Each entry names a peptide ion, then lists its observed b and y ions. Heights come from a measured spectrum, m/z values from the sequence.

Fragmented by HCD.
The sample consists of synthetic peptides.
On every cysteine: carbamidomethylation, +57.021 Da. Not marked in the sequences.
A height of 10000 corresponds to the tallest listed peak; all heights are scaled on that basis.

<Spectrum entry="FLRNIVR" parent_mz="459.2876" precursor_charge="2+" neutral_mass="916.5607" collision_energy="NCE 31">
<mz_array>175.119 501.314 644.388 743.456</mz_array>
<intensity_array>10000 3750 3750 3750</intensity_array>
<label>"y1" "y4" "b5" "b6"</label>
</Spectrum>

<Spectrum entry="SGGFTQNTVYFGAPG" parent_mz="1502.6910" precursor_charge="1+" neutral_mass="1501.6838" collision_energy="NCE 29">
<mz_array>173.092 349.151 448.219 450.198 578.257 611.282 692.300 793.348 892.416 1055.479 1202.548 1259.569 1330.606</mz_array>
<intensity_array>2181 1818 1273 2910 6729 1637 3999 10000 8726 6548 3635 2910 3818</intensity_array>
<label>"y2" "b4" "y5" "b5" "b6" "y6" "b7" "b8" "b9" "b10" "b11" "b12" "b13"</label>
</Spectrum>

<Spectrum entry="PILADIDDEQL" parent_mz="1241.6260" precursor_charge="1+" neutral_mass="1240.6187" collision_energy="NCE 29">
<mz_array>211.144 260.160 324.228 395.265 510.292 619.257 623.376 732.341 738.403 847.368 853.430 918.405 982.473 1031.489 1110.531</mz_array>
<intensity_array>2900 600 3401 2400 10000 300 2900 300 3601 200 3899 400 2600 600 2400</intensity_array>
<label>"b2" "y2" "b3" "b4" "b5" "y5" "b6" "y6" "b7" "y7" "b8" "y8" "b9" "y9" "b10"</label>
</Spectrum>

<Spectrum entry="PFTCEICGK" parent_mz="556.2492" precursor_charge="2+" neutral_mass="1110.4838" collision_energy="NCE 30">
<mz_array>147.113 204.134 245.128 346.176 364.165 383.665 434.189 477.249 506.207 507.723 606.292 635.249 748.333 766.322 867.370 908.364 965.386 1014.438</mz_array>
<intensity_array>400 1400 3701 900 3799 200 300 1500 300 400 1200 800 500 2900 10000 200 100 4800</intensity_array>
<label>"y1" "y2" "b2" "b3" "y3" "y6++" "y7++" "y4" "b4" "y8++" "y5" "b5" "b6" "y6" "y7" "b7" "b8" "y8"</label>
</Spectrum>

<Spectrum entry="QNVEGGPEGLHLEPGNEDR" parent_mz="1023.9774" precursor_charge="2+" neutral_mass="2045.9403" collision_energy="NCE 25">
<mz_array>175.119 687.306 731.850 788.871 816.348 853.392 902.927 929.432 981.464 1066.491 1118.522 1231.607 1236.597 1360.649 1462.692 1576.735 1872.836</mz_array>
<intensity_array>1428 10000 952 1904 2856 952 952 1904 952 3333 1428 1904 1904 4761 952 1428 952</intensity_array>
<label>"y1" "y6" "y13++" "y15++" "y7" "y16++" "y17++" "y8" "b10" "y9" "b11" "b12" "y11" "b13" "y13" "y15" "b18"</label>
</Spectrum>

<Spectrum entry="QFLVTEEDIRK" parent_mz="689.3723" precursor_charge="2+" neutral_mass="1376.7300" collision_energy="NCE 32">
<mz_array>147.113 276.134 303.214 389.218 416.298 445.733 488.287 495.267 531.325 551.809 616.320 625.343 660.367 789.410 890.458 989.526 1102.610 1249.679</mz_array>
<intensity_array>300 3899 600 4099 5601 1000 300 800 800 600 1100 400 1700 2600 10000 5298 4299 400</intensity_array>
<label>"y1" "b2" "y2" "b3" "y3" "y7++" "b4" "y8++" "y4" "y9++" "b10++" "y10++" "y5" "y6" "y7" "y8" "y9" "y10"</label>
</Spectrum>

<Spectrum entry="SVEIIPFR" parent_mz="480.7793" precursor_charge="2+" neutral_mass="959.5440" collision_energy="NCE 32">
<mz_array>175.119 187.108 316.150 322.187 419.240 429.234 532.324 645.408 774.451</mz_array>
<intensity_array>1300 3701 2400 200 6099 400 3601 4199 10000</intensity_array>
<label>"y1" "b2" "b3" "y2" "y3" "b4" "y4" "y5" "y6"</label>
</Spectrum>

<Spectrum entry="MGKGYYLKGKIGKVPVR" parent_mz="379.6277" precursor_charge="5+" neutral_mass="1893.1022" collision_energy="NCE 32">
<mz_array>175.119 186.124 235.658 274.187 328.216 371.240 384.758 398.940 453.294 470.309 477.316 526.656 541.364 597.906 598.404 655.425 679.438 768.509</mz_array>
<intensity_array>2900 5601 100 1899 200 10000 200 200 300 1600 700 400 800 300 300 700 200 300</intensity_array>
<label>"y1" "y3++" "y4++" "y2" "y6++" "y3" "y7++" "y11+++" "y12+++" "y4" "y9++" "y14+++" "y10++" "y11++" "y5" "y6" "y12++" "y7"</label>
</Spectrum>

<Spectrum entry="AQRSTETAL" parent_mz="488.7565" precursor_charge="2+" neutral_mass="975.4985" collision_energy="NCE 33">
<mz_array>132.102 200.103 203.139 304.187 337.167 356.204 387.691 423.209 443.236 544.284 673.326 774.374 777.410 845.411</mz_array>
<intensity_array>7598 800 6099 400 500 800 1300 500 500 1801 9702 10000 800 8301</intensity_array>
<label>"y1" "b2" "y2" "y3" "b6++" "b3" "b7++" "b8++" "b4" "b5" "b6" "b7" "y7" "b8"</label>
</Spectrum>

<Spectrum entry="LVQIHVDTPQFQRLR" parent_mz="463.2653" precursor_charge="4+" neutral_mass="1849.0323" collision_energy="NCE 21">
<mz_array>213.160 296.184 341.218 466.253 472.775 503.948 523.299 546.634 579.657 580.812 591.361 630.346 698.876 755.418</mz_array>
<intensity_array>1818 130 260 1169 260 1428 1169 10000 8833 1039 260 1039 1039 390</intensity_array>
<label>"b2" "b5++" "b3" "y11+++" "y7++" "y12+++" "y8++" "y13+++" "y14+++" "y9++" "b5" "y10++" "y11++" "y12++"</label>
</Spectrum>

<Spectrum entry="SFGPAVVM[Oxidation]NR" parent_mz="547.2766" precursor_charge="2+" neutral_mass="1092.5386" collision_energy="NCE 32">
<mz_array>175.119 235.108 289.162 292.129 317.671 401.716 430.226 436.197 460.219 503.761 535.266 559.287 634.334 705.371 802.424 859.445</mz_array>
<intensity_array>400 3101 700 1300 200 9800 3101 2600 400 100 10000 200 6299 5098 2500 5698</intensity_array>
<label>"y1" "b2" "y2" "b3" "y5++" "y7++" "y8++" "y3" "b5" "y9++" "y4" "b6" "y5" "y6" "y7" "y8"</label>
</Spectrum>

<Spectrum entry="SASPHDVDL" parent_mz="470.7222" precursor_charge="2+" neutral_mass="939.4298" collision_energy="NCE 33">
<mz_array>132.102 159.076 246.108 247.129 298.127 480.220 595.247 598.283 694.315 695.336 782.368 809.342 853.405</mz_array>
<intensity_array>6201 10000 1100 3501 200 800 2500 6001 900 3000 2100 2800 200</intensity_array>
<label>"y1" "b2" "b3" "y2" "b6++" "b5" "b6" "y5" "b7" "y6" "y7" "b8" "y8"</label>
</Spectrum>

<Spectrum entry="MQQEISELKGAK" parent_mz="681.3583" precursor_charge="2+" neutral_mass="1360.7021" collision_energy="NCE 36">
<mz_array>147.113 218.150 260.106 275.171 388.165 403.266 516.350 517.208 645.393 732.425 845.509 974.552 1102.610</mz_array>
<intensity_array>4299 1100 9102 5898 2500 5498 3701 1500 1600 10000 5400 4299 4399</intensity_array>
<label>"y1" "y2" "b2" "y3" "b3" "y4" "y5" "b4" "y6" "y7" "y8" "y9" "y10"</label>
</Spectrum>